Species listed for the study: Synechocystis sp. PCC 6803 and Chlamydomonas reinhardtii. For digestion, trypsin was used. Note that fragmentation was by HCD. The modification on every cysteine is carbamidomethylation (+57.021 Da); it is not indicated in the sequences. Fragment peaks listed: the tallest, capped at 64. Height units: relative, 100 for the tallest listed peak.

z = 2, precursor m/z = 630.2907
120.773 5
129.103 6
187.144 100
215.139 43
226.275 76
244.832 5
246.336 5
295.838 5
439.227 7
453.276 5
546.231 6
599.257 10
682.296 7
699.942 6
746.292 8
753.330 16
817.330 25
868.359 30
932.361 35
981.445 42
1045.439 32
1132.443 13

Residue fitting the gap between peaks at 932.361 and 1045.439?
The spacing comes out at 113.078. That corresponds to leucine or isoleucine (L/I), residue mass 113.084.

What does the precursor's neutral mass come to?
Take the m/z, subtract 1.00728, multiply what remains by 2, and you get 1258.567 Da.

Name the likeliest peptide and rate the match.
TLLDAM(+15.99)CTYR
Confidence in the match: very high

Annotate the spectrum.
187.144 = a2+, 215.139 = b2+, 981.445 = y8-CH4SO+, 932.361 = y7+, 1045.439 = y8+, 868.359 = y7-CH4SO+, 817.330 = y6+, 753.330 = y6-CH4SO+, 599.257 = y4+, 746.292 = y5+, 682.296 = y5-CH4SO+, 439.227 = y3+

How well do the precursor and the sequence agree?
The theoretical value, m/z 630.2916, yields a relative error of -1.4 ppm.

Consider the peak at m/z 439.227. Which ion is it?
Assignment for m/z 439.227: y3+, i.e. the last 3 residues (TYR), charge 1+.

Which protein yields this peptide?
TROVE domain-containing protein (CHLRE_17g726850v5, A0A2K3CQP7, Chlamydomonas reinhardtii), residues 587 to 596 (other genes whose proteins hold it: 2).